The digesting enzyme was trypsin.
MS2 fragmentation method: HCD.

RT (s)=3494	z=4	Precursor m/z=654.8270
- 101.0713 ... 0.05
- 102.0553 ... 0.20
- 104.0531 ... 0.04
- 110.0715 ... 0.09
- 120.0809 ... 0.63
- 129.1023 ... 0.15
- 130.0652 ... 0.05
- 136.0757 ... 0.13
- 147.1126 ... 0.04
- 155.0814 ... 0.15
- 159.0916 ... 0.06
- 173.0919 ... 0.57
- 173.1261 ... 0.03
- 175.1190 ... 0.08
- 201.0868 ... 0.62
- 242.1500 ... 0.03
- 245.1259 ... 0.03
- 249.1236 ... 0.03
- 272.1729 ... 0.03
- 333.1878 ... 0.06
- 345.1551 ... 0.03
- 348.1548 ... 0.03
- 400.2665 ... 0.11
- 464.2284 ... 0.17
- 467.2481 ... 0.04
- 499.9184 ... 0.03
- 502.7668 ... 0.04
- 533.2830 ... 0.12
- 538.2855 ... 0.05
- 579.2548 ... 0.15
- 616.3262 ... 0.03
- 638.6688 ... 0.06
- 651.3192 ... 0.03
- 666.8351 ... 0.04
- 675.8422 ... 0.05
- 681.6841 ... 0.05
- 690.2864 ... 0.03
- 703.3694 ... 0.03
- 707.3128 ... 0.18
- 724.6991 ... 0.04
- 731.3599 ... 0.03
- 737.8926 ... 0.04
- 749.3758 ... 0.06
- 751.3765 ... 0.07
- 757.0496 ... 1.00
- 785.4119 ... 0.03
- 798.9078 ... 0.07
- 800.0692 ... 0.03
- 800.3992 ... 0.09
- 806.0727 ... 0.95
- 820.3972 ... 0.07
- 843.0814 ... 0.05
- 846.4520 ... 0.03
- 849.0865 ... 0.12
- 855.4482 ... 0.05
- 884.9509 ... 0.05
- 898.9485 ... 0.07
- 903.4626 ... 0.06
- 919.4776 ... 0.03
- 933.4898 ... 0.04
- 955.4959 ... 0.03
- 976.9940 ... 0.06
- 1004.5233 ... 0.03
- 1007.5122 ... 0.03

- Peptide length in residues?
  Peptide length = 23 residues.

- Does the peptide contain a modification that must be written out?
  No, none.

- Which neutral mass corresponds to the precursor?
  Mass (neutral) 2615.279 Da, computed as (m/z − 1.00728) × 4.

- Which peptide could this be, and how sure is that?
    AEFPEEARPDRGTLQVLQDMASR, probability 99%

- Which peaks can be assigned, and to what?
  y20+++ = 757.05 | y21+++ = 806.07 | imm. F = 120.08 | b2 = 201.09 | a2 = 173.09 | imm. E = 102.06 | y6 = 707.31 | y4 = 464.23 | y5 = 579.25 | y22+++ = 849.09 | y1 = 175.12 | y7 = 820.40 | b16++ = 898.95 | y17+++ = 638.67 | y3 = 333.19 | imm. Q = 101.07 | y18+++ = 681.68 | y19+++ = 724.70 | y13++ = 737.89 | imm. M = 104.05 | y6-NH3 = 690.29 | b3 = 348.15 | y2-NH3 = 245.13 | y6-H2O++ = 345.16 | int(LQ) = 242.15 | b17++ = 955.50

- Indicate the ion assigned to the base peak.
  m/z: 757.0496 | Ion: y20+++ | Description: the last 20 residues (PEEARPDRGTLQVLQDMASR), charge 3+

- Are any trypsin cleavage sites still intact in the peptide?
  Yes, 1; the enzyme did not cut after R11.

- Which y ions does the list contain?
  y1, y3, y4, y5, y6, y7, y13, y17, y18, y19, y20, y21 and y22.

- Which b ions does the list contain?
  b2, b3, b16 and b17.